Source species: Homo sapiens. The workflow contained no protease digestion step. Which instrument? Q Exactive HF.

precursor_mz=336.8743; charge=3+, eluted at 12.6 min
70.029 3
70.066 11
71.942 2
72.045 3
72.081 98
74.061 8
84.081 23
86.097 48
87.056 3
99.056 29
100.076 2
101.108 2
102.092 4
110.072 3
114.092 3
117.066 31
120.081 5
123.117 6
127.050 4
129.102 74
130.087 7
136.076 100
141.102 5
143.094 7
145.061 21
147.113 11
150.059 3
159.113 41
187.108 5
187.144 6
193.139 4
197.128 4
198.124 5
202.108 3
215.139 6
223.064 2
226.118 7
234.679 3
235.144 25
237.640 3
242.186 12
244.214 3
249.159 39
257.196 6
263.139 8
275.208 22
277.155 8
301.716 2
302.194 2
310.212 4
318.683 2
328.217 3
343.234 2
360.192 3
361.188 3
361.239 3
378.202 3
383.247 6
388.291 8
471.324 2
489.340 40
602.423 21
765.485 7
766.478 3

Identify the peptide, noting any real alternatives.
GSVYITLKK
Probability correct: 0.99

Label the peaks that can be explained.
| m/z | ion |
|---|---|
| 147.113 | y1 |
| 74.061 | y1++ |
| 275.208 | y2 |
| 388.291 | y3 |
| 489.340 | y4 |
| 602.423 | y5 |
| 301.716 | y5++ |
| 765.485 | y6 |
| 383.247 | y6++ |
| 145.061 | b2 |
| 129.102 | y1-H2O |
| 130.087 | y1-NH3 |
| 257.196 | y2-H2O |
| 471.324 | y4-H2O |
| 127.050 | b2-H2O |
| 226.118 | b3-H2O |
| 117.066 | a2 |
| 159.113 | int(SV-CO) |
| 187.108 | int(SV) |
| 187.144 | int(IT-CO) |
| 197.128 | int(IT-H2O) |
| 215.139 | int(IT) |
| 235.144 | int(VY-CO) |
| 242.186 | int(LK) |
| 249.159 | int(YI-CO) |
| 263.139 | int(VY) |
| 277.155 | int(YI) |
| 343.234 | int(TLK) |
| 360.192 | int(YIT-H2O) |
| 378.202 | int(YIT) |
| 72.081 | Imm-V |
| 84.081 | Imm-K-NH3 |
| 86.097 | Imm-L/I |
| 101.108 | Imm-K |
| 136.076 | Imm-Y |

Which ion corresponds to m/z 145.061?
m/z 145.061 corresponds to b2, i.e. the first 2 residues (GS), charge 1+.

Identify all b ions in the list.
b2.